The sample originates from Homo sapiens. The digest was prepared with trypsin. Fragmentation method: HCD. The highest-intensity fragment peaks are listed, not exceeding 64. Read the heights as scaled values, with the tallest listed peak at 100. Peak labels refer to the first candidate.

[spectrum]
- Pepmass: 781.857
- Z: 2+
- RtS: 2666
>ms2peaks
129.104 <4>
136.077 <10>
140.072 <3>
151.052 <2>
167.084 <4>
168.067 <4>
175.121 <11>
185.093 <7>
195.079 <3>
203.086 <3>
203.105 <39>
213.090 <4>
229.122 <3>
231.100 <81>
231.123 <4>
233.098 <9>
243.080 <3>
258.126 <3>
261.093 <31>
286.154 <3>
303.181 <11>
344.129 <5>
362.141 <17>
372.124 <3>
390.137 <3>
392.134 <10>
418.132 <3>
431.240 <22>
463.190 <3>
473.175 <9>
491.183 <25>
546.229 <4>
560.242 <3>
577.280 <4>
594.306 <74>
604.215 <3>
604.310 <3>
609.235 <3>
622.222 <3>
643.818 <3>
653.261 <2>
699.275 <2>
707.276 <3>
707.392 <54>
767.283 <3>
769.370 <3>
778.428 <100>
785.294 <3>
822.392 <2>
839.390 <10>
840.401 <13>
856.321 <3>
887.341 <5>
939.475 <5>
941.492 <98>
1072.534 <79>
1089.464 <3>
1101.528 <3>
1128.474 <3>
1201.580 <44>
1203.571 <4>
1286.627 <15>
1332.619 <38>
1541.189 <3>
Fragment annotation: y(1) +R at 175.121; y(2) +Q at 303.181; y(3) +Q at 431.240; y(4) +Y at 594.306; y(5) +I at 707.392; y(6) +A at 778.428; y(7) +Y at 941.492; y(8) +M at 1072.534; y(9) +E at 1201.580; y(10) +M at 1332.619; b(2) +TE at 231.100; b(3) +M at 362.141; b(4) +E at 491.183; b(5) +M at 622.222; b(6) +Y at 785.294; y(2)-NH3 at 286.154; y(4)-NH3 at 577.280; b(2)-H2O at 213.090; b(3)-H2O at 344.129; b(4)-H2O at 473.175; b(5)-H2O at 604.215; b(6)-H2O at 767.283; a(2) at 203.105; a(4) at 463.190; internal-EM-CO at 233.098; internal-EM-H2O at 243.080; internal-EM at 261.093; internal-EME-H2O at 372.124; internal-EME at 390.137; internal-MEM at 392.134; immonium Y at 136.077
Assignment: TEMEMYAIYQQR
Certainty: 0.99
Modifications: none
Share of listed intensity explained: 85%
Cleavages seen: 10 of 11
From protein: Sterile alpha motif domain-containing protein 7 (SAMD7, Q7Z3H4)
Taxon: Homo sapiens
Observed mass: 1561.699 Da